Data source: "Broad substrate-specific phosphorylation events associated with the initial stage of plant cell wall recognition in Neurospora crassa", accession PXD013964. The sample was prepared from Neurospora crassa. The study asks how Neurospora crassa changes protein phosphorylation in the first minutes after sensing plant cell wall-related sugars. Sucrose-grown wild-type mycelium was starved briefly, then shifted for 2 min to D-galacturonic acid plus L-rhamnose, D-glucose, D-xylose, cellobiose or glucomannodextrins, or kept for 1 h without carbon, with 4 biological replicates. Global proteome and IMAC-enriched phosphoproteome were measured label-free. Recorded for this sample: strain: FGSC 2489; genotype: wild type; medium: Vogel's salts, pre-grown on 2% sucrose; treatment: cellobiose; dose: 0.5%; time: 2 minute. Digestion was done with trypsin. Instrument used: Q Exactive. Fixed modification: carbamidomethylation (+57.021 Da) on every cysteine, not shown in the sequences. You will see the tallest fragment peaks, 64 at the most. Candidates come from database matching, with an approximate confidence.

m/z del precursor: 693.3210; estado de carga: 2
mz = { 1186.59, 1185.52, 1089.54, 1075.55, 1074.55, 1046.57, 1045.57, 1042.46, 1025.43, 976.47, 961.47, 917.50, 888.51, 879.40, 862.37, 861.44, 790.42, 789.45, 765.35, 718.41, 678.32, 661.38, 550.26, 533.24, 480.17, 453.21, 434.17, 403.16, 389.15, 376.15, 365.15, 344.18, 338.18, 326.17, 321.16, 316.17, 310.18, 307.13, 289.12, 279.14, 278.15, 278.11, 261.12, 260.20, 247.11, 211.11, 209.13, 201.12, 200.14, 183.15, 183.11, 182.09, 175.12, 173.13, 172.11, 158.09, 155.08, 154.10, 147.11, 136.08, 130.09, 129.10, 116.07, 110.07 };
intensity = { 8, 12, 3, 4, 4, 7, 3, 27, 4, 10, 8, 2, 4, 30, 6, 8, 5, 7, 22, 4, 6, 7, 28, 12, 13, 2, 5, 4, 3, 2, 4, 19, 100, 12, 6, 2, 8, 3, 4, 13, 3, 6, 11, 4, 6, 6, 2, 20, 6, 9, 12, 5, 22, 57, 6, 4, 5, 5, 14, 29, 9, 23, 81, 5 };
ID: SLE(+14.02)YNSQPDYR
Confidence: 90%
Modifications: methylation on E3; Molecular formula: C60H88N16O22; Monoisotopic mass: 1384.6259 Da; Explained intensity: 59%; Bond coverage: 9 of 10; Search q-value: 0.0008; Protein: Ketol-acid reductoisomerase, mitochondrial (ilv-2, P38674)
Fragment annotation:
- y2, 338.18
- a2, 173.13
- y7, 879.40
- Y immonium, 136.08
- y4, 550.26
- y8, 1042.46
- y1, 175.12
- y6, 765.35
- b2, 201.12
- b3, 344.18
- int(E(+14.02)Y-CO), 279.14
- y9, 1185.52
- b2-H2O, 183.11
- y4-NH3, 533.24
- b3-H2O, 326.17
- y7-NH3, 862.37
- y5, 678.32
- int(YN), 278.11
- y2-NH3, 321.16
- y1-NH3, 158.09
- y8-NH3, 1025.43
- int(E(+14.02)Y-H2O), 289.12
- int(YNS), 365.15
- int(E(+14.02)Y), 307.13
- int(PDY), 376.15
- y3, 453.21